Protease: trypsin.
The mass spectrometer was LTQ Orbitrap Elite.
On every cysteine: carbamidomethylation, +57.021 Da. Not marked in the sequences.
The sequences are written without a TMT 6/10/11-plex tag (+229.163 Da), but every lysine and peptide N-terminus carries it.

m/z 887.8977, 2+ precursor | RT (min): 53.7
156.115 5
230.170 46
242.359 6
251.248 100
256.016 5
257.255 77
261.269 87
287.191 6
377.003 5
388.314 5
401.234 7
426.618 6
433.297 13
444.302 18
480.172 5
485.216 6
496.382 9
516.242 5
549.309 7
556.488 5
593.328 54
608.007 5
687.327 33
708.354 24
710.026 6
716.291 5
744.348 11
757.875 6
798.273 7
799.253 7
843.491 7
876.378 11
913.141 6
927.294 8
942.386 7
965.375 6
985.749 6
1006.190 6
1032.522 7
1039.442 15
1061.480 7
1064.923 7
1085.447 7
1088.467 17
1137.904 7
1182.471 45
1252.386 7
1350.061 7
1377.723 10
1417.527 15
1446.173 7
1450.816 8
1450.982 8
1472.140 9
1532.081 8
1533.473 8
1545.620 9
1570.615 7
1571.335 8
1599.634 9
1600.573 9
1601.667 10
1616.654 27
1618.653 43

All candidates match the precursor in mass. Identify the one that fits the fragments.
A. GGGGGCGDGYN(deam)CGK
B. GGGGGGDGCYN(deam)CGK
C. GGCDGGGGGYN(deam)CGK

It is B, GGGGGGDGCYN(deam)CGK. For the b and y ions, the match counts are 7 for A, 10 for B and 6 for C.

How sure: secure, 99%
Peaks accounted for: 433.30 (y2), 593.33 (y3), 708.35 (y4), 1088.47 (y7), 716.29 (y12²⁺), 287.19 (b1), 401.23 (b3), 687.33 (b7), 744.35 (b8), 1182.47 (b11), 230.17 (tag ion)